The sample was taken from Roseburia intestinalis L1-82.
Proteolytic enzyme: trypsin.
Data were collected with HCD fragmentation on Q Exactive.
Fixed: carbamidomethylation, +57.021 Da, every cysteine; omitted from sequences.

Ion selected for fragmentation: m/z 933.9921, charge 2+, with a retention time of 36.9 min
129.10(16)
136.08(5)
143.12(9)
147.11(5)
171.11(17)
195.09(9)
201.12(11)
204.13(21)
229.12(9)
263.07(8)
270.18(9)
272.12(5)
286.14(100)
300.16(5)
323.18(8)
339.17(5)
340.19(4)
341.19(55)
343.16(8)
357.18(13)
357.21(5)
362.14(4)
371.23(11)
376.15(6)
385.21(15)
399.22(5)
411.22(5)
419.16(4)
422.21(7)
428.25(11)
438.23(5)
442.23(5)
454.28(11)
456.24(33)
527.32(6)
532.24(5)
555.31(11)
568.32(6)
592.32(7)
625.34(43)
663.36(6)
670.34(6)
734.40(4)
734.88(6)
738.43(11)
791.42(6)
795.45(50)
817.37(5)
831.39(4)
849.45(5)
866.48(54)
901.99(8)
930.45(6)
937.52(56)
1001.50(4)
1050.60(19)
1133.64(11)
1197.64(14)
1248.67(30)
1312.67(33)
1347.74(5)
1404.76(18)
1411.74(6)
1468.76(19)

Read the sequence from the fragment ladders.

The neutral mass of the precursor (m/z 933.9921, 2+) is 1865.970 Da.

y series, read from the C-terminus, beginning at water plus a proton (19.018):
y1 147.11: +128.09 = K
y2 204.13: +57.02 = G
y3 341.19: +137.06 = H
y4 454.28: +113.09 = L/I
y5 568.32: +114.04 = N
y6 625.34: +57.02 = G
y7 738.43: +113.09 = L/I
y8 795.45: +57.02 = G
y9 866.48: +71.03 = A
y10 937.52: +71.04 = A
y11 1050.60: +113.08 = L/I
y12 1197.64: +147.04 = M(+15.99)
y13 1312.67: +115.03 = D
y14 1411.74: +99.07 = V
y15 1468.76: +57.02 = G
Step from the final y ion to the whole peptide (MH+): 398.22 = an unassigned stretch

Series: b; read from: N-terminus; start: a proton (1.007):
b2 171.11: +170.10 = a mass that would fit A + V, or G + L/I
b3 286.14: +115.03 = D
b4 399.22: +113.08 = L/I
b5 456.24: +57.02 = G
b6 555.31: +99.07 = V
b7 670.34: +115.03 = D
b8 817.37: +147.03 = M(+15.99)
b9 930.45: +113.08 = L/I
b10 1001.50: +71.05 = A

Sequence with mass gaps: [170.10]DLGVDM[+15.9949]LAAGLGNLHGK. Any L could be I.

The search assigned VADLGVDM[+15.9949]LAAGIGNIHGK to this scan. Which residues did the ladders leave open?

170.10 = VA (calculated 170.106)
Whole peptide: calculated 1865.967 Da, measured 1865.970.

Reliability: 99%
Annotated peaks:
129.10 y1-18
143.12 a2
147.11 y1
171.11 b2
195.09 HG internal
201.12 DL-28 internal
204.13 y2
229.12 DL internal
263.07 DM[+15.9949] internal
270.18 LGV internal
272.12 GVD internal
286.14 b3
300.16 ADL internal
323.18 y3-18
341.19 y3
357.18 ADLG internal
362.14 VDM[+15.9949] internal
371.23 a4
376.15 DM[+15.9949]L internal
385.21 DLGV internal
399.22 b4
419.16 GVDM[+15.9949] internal
422.21 GNIH internal
428.25 a5
438.23 b5-18
454.28 y4
456.24 b5
527.32 a6
555.31 b6
568.32 y5
625.34 y6
670.34 b7
734.88 y15^2
738.43 y7
791.42 y16^2
795.45 y8
817.37 b8
849.45 y9-17
866.48 y9
901.99 parent-64^2
930.45 b9
937.52 y10
1001.50 b10
1050.60 y11
1133.64 y12-64
1197.64 y12
1248.67 y13-64
1312.67 y13
1347.74 y14-64
1404.76 y15-64
1411.74 y14
1468.76 y15